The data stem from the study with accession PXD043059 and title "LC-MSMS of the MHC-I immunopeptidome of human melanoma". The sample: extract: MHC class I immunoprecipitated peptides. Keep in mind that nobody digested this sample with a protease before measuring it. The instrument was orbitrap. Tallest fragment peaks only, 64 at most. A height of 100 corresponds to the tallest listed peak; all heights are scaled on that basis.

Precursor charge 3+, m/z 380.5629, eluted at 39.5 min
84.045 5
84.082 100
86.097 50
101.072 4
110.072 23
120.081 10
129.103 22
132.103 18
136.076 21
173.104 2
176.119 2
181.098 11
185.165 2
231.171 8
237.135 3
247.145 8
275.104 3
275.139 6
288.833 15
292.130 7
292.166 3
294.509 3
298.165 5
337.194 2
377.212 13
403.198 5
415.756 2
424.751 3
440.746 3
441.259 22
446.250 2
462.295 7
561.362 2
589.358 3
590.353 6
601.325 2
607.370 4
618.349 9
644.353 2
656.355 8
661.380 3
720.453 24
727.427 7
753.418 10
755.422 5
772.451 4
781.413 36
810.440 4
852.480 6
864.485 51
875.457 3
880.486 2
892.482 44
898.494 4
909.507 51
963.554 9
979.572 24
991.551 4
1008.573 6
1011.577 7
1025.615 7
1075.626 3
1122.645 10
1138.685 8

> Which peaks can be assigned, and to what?
ion	m/z
y1	132.10
y2	231.17
y6	720.45
y8	1011.58
b2	292.17
b5++	337.19
b6	772.45
b7	909.51
b8	1008.57
b2-NH3	275.14
b3-NH3	403.20
b5-NH3	656.36
b6-NH3	755.42
b7-NH3	892.48
b7-H2O++	446.25
b8-NH3	991.55
int(PRVHV)	589.36
Imm-Q-NH3	84.05
Imm-K-NH3	84.08
Imm-L/I	86.10
Imm-Q	101.07
Imm-H	110.07
Imm-Y	136.08

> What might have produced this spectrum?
{"KYQPRVHVI": "near certain"}